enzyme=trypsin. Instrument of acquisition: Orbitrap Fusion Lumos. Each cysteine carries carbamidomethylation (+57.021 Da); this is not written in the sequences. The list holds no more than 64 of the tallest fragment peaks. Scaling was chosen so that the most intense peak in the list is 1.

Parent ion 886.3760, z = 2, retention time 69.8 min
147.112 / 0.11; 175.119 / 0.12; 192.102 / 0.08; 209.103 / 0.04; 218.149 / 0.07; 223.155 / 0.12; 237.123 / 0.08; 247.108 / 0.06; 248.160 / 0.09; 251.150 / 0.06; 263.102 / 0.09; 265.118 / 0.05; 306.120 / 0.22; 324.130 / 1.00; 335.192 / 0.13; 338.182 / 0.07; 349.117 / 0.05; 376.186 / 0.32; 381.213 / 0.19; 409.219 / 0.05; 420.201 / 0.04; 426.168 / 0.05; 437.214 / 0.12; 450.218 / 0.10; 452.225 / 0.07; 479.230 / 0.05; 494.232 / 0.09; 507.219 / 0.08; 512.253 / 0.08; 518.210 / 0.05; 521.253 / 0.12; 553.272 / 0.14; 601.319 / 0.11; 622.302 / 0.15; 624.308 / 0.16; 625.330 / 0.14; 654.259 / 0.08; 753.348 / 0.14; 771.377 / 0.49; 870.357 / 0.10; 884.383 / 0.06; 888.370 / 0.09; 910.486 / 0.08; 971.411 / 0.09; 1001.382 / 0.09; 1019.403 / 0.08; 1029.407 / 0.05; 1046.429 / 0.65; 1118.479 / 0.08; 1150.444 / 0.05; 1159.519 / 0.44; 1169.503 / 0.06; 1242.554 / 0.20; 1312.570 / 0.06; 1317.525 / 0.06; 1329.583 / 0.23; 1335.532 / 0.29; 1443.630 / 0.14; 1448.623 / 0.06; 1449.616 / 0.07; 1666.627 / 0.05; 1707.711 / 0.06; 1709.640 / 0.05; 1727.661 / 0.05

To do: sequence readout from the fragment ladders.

The 2+ precursor ion, m/z 886.3760, has neutral mass 1770.737 Da.

y ions read from the C-terminal end; the starting point is water plus a proton (19.018):
y1 147.112: +128.094 = K
y2 248.160: +101.048 = T
y3 335.192: +87.032 = S
y4 450.218: +115.026 = D
y5 521.253: +71.035 = A
y6 622.302: +101.049 = T
y7 753.348: +131.046 = M
y8 884.383: +131.035 = M
y9 971.411: +87.028 = S
y10 1118.479: +147.068 = F
y12 1335.532: +217.053 = a gap that fits C(+57.02) + G (order open)
y13 1448.623: +113.091 = L/I
From the end of the y ladder to the whole peptide (MH+): 323.12 = a gap that fits H + W (order open)

b ladder, starting at 1.007 for a proton, read from the N-terminus:
b 324.130: +323.123 = a gap that fits H + W (order open)
b 437.214: +113.084 = L/I
b 494.232: +57.018 = G
b 654.259: +160.027 = C(+57.02)
b 888.370: +234.111 = a gap that fits A + Y, or F + S, or H + P (order open)
b 1019.403: +131.033 = M
b 1150.444: +131.041 = M

The steps fix <323.123>LGCFSMMTADSTK, where a mass stands for residues that they leave open. Leu and Ile weigh the same, so both are written L.

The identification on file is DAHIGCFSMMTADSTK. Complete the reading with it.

323.123 = DAH (calculated 323.123)
Calculated mass 1770.738 Da; observed 1770.737 Da.

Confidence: very strong, 99%
Peak identities:
| m/z | ion |
|---|---|
| 147.112 | y1 |
| 248.160 | y2 |
| 335.192 | y3 |
| 450.218 | y4 |
| 521.253 | y5 |
| 622.302 | y6 |
| 753.348 | y7 |
| 884.383 | y8 |
| 971.411 | y9 |
| 1118.479 | y10 |
| 1335.532 | y12 |
| 1448.623 | y13 |
| 324.130 | b3 |
| 437.214 | b4 |
| 494.232 | b5 |
| 654.259 | b6 |
| 888.370 | b8 |
| 1019.403 | b9 |
| 1150.444 | b10 |
| 1317.525 | y12-H2O |
| 306.120 | b3-H2O |
| 870.357 | b8-H2O |
| 1001.382 | b9-H2O |
| 409.219 | a4 |
| 1449.616 | y13 isotope |